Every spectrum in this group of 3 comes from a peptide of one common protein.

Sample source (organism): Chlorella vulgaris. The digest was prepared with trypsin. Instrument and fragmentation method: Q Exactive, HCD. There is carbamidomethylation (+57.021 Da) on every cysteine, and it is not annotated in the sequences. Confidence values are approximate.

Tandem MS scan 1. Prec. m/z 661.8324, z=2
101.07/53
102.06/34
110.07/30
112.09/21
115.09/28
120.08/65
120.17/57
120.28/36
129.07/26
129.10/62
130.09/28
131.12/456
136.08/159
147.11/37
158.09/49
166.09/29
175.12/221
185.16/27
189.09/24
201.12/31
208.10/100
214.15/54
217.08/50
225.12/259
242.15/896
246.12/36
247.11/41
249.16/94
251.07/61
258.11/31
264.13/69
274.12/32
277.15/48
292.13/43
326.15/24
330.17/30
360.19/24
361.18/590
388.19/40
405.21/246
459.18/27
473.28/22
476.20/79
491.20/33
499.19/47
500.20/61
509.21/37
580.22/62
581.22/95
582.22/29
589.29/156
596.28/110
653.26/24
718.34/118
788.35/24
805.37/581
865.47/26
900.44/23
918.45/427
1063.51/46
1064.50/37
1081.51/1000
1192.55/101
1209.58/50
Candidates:
* IQYLSELDGER - confident
Assignments: 101.07 = Q immonium; 102.06 = E immonium; 112.09 = R-NH3 immonium; 136.08 = Y immonium; 158.09 = y1-NH3; 175.12 = y1; 189.09 = internal SE-CO; 201.12 = internal LS; 214.15 = a2; 217.08 = internal SE; 225.12 = b2-NH3; 242.15 = b2; 249.16 = internal YL-CO; 264.13 = internal QY-CO; 277.15 = internal YL; 292.13 = internal QY; 330.17 = internal LSE; 361.18 = y3; 388.19 = b3-NH3; 405.21 = b3; 459.18 = y4-NH3; 589.29 = y5; 596.28 = y10-H2O^2+; 718.34 = y6; 788.35 = y7-NH3; 805.37 = y7; 900.44 = y8-H2O; 918.45 = y8; 1063.51 = y9-H2O; 1081.51 = y9; 1192.55 = y10-NH3; 1209.58 = y10

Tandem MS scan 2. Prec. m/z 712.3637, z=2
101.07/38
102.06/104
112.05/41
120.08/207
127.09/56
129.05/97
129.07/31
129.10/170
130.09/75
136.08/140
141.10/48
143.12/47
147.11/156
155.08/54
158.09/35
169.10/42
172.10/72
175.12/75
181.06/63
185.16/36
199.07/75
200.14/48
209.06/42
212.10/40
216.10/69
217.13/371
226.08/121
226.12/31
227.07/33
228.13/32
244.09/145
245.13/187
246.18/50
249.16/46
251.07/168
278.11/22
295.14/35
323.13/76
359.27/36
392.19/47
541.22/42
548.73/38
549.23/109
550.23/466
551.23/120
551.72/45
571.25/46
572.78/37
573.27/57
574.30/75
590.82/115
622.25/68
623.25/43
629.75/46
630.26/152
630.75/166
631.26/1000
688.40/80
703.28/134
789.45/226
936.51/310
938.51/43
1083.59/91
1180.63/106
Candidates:
* ENPFFTNSQLVK - confident
Assignments: 101.07 = Q immonium; 102.06 = a1; 120.08 = F immonium; 129.10 = y1-H2O; 130.09 = y1-NH3; 147.11 = y1; 216.10 = a2; 226.08 = b2-H2O; 227.07 = b2-NH3; 244.09 = b2; 246.18 = y2; 323.13 = b3-H2O; 359.27 = y3; 392.19 = internal PFF; 590.82 = y10^2+; 688.40 = y6; 789.45 = y7; 936.51 = y8; 1083.59 = y9; 1180.63 = y10

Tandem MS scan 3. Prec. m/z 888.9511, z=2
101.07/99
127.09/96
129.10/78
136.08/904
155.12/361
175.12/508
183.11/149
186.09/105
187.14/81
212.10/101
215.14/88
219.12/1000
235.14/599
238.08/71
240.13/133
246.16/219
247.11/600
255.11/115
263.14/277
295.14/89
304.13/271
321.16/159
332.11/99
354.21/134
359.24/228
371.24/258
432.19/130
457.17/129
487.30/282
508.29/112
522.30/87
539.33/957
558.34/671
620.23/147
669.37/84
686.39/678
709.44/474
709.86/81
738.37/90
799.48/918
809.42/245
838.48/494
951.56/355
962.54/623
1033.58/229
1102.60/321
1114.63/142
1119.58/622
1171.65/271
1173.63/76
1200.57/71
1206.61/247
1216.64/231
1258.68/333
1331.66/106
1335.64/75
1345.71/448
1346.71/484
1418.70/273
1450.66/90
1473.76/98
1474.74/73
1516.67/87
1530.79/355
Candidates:
* M(ox)VGQSSGYIEGLPAPVR - confident
Assignments: 101.07 = Q immonium; 136.08 = Y immonium; 175.12 = y1; 183.11 = b2-CH4SO; 186.09 = internal GQ; 219.12 = a2; 240.13 = b3-CH4SO; 247.11 = b2; 304.13 = b3; 354.21 = y3-NH3; 371.24 = y3; 432.19 = b4; 522.30 = y5-NH3; 539.33 = y5; 709.44 = y7; 838.48 = y8; 951.56 = y9; 1114.63 = y10; 1171.65 = y11; 1258.68 = y12; 1345.71 = y13; 1346.71 = y13 13C; 1473.76 = y14; 1530.79 = y15

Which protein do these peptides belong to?
Nucleosome assembly protein (D9Q98_007763, A0A9D4YTH1).

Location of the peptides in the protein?
MVGQSSGYIEGLPAPVR (48-64), IQYLSELDGER (67-77), ENPFFTNSQLVK (195-206).

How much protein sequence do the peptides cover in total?
Sequence coverage is 10% (40 of 382 residues).